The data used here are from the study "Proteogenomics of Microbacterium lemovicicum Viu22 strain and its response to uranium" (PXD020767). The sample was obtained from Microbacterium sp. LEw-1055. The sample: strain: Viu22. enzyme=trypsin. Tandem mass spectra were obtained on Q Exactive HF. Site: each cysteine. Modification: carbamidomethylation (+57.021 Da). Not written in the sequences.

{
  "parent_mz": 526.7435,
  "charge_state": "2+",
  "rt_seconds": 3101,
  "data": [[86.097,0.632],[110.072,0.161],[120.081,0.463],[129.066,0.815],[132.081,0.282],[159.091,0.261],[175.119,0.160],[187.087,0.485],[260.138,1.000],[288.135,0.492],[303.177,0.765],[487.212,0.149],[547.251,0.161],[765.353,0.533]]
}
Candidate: TWFAEDAGR [very strong, 99%]
PTMs: none; Calculated monoisotopic mass: 1051.4723 Da; Precursor error: +0.1 ppm; Matched intensity: 73%; Backbone bonds with an ion: 4 of 8; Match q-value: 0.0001; Residues whose order the peaks leave open: T1-W2, F3-A4, E5-D6, A7-G8
Interpreted peaks:
120.081	imm. F
129.066	int AG
159.091	imm. W
175.119	y1
260.138	a2
288.135	b2
303.177	y3
547.251	y5
765.353	y7